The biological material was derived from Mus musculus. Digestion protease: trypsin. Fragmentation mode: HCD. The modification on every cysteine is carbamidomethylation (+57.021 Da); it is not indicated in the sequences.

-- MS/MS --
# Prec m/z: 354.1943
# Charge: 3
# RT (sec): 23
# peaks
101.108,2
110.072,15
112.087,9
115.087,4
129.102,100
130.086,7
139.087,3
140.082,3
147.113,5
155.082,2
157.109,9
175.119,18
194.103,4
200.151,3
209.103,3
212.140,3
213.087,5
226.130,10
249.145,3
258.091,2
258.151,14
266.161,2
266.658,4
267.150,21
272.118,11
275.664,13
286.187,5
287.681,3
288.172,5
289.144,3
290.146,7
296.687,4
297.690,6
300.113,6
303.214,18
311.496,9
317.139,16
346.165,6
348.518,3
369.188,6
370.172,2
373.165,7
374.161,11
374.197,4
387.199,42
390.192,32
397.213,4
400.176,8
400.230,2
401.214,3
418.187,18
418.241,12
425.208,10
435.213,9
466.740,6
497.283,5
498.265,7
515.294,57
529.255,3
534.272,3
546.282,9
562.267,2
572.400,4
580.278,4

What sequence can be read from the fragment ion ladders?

The uncharged mass of the precursor at m/z 354.1943 (3+) is 1059.561 Da.

y series read C-terminus first; origin at water plus a proton (19.018):
y1 147.113: +128.095 = K
y2 303.214: +156.101 = R
y3 418.241: +115.027 = D
y4 515.294: +97.053 = P
From the last y ion up to MH+: 545.27 = an unread stretch

Stepping through the b ions from the N-terminus, beginning from a proton (1.007):
b2 317.139: +316.132 = a gap that could be C(+57.02) + R
b3 418.187: +101.048 = T
b4 546.282: +128.095 = K

Together the steps give <316.132>TKPDRK, with each open stretch written as its mass.

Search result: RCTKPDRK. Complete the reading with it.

The gap of 316.132 is RC(+57.02), calculated 316.132.
Peptide mass: 1059.561 Da (calculated).

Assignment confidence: 98%
Assignments: 147.113 -> y1, 303.214 -> y2, 418.241 -> y3, 515.294 -> y4, 258.151 -> y4++, 317.139 -> b2, 418.187 -> b3, 546.282 -> b4, 129.102 -> y1-H2O, 130.086 -> y1-NH3, 286.187 -> y2-NH3, 400.230 -> y3-H2O, 401.214 -> y3-NH3, 497.283 -> y4-H2O, 498.265 -> y4-NH3, 249.145 -> y4-H2O++, 300.113 -> b2-NH3, 400.176 -> b3-H2O, 529.255 -> b4-NH3, 289.144 -> a2, 390.192 -> a3, 348.518 -> parent-NH3+++, 369.188 -> int(PDR), 101.108 -> K immonium, 112.087 -> R-NH3 immonium